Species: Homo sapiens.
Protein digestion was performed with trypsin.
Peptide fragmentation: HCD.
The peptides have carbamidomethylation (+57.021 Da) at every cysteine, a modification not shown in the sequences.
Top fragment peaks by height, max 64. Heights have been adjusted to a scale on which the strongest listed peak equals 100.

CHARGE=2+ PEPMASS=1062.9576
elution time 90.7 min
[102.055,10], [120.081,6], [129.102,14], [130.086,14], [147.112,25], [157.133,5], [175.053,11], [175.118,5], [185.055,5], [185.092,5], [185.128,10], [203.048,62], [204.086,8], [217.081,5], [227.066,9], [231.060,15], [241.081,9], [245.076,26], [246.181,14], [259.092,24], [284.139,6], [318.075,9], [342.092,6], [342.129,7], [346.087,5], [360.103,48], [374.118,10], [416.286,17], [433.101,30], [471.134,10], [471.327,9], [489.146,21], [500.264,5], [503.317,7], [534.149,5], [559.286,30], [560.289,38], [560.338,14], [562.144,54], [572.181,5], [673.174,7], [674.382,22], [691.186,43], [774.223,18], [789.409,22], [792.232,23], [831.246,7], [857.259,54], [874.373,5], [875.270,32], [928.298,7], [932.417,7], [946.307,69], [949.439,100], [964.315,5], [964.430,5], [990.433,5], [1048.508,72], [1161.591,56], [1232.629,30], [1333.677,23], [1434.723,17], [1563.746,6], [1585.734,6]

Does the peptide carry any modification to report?
Yes, the peptide bears acetylation on the N-terminus.

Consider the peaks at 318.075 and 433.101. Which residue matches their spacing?
Between the peaks lies a gap of 115.026, matching aspartate (D), for which the residue mass is 115.027.

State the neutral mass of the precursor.
2123.901 Da, i.e. (m/z − 1.00728) × 2.

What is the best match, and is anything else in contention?
[+42.0106]-CDDEETTALVCDNGSGLVK
Conf.: 99%

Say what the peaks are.
m/z 102.055: Imm-E
m/z 129.102: y1-H2O
m/z 130.086: y1-NH3
m/z 147.112: y1
m/z 157.133: internal AL-CO
m/z 175.053: a1
m/z 185.128: internal AL
m/z 203.048: b1
m/z 217.081: internal DE-CO
m/z 227.066: internal DE-H2O
m/z 231.060: internal DD
m/z 241.081: internal EE-H2O
m/z 245.076: internal DE
m/z 246.181: y2
m/z 259.092: internal EE
m/z 318.075: b2
m/z 342.092: internal DDE-H2O
m/z 360.103: internal DDE
m/z 374.118: internal DEE
m/z 416.286: y4
m/z 433.101: b3
m/z 489.146: internal DDEE
m/z 503.317: y5
m/z 534.149: a4
m/z 560.338: y6
m/z 562.144: b4
m/z 673.174: b5-H2O
m/z 674.382: y7
m/z 691.186: b5
m/z 774.223: b6-H2O
m/z 789.409: y8
m/z 792.232: b6
m/z 875.270: b7-H2O
m/z 932.417: y9-NH3
m/z 946.307: b8-H2O
m/z 949.439: y9
m/z 964.315: b8
m/z 1048.508: y10
m/z 1161.591: y11
m/z 1232.629: y12
m/z 1333.677: y13
m/z 1434.723: y14

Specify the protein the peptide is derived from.
Actin, alpha cardiac muscle 1 (ACTC1, P68032), residues 2 to 20.